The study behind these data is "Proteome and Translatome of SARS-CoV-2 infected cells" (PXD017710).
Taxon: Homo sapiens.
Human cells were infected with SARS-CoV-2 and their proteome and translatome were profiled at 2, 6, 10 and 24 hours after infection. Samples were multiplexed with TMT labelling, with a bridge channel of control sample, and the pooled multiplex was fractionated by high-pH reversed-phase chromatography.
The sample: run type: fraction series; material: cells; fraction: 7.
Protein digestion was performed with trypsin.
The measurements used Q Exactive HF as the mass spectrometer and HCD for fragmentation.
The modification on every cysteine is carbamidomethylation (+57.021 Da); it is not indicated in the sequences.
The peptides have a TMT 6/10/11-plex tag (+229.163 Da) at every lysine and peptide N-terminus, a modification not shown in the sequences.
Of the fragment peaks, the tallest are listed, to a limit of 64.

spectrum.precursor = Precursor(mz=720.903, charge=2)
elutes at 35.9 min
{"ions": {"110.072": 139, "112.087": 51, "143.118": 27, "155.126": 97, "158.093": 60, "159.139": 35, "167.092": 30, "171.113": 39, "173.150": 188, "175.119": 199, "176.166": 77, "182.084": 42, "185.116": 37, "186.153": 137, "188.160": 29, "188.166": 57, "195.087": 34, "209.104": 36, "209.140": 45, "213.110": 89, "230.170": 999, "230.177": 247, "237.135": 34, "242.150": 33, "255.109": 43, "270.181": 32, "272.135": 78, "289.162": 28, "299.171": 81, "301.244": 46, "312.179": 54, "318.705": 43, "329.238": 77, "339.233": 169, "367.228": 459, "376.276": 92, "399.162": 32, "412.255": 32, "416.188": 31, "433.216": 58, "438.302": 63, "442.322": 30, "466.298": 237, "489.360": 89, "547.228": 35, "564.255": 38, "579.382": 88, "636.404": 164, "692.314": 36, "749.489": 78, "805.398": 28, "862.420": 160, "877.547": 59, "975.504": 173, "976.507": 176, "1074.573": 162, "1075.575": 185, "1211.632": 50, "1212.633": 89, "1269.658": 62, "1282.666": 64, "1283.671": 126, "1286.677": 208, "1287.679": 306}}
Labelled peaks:
175.119	y1 +R
289.162	y2 +N
433.216	y4 +GS
564.255	y5 +M
692.314	y6 +Q
805.398	y7 +L
862.420	y8 +G
975.504	y9 +I
1074.573	y10 +V
367.228	b1 +H
466.298	b2 +V
579.382	b3 +I
636.404	b4 +G
749.489	b5 +L
877.547	b6 +Q
158.093	y1-NH3
272.135	y2-NH3
416.188	y4-NH3
547.228	y5-NH3
339.233	a1
438.302	a2
270.181	internal VIG
299.171	internal GLQ
412.255	internal IGLQ
110.072	imm. H
112.087	imm. R-NH3
230.170	intact tag
976.507	y9 M+1
1075.575	y10 M+1
Candidate: HVIGLQMGSNR, confident
Elemental formula: C58[13C]4H106N19[15N]O17S | Matched intensity: 60% | Cleavages seen: 9 of 10 | Neutral mass: 1439.791 Da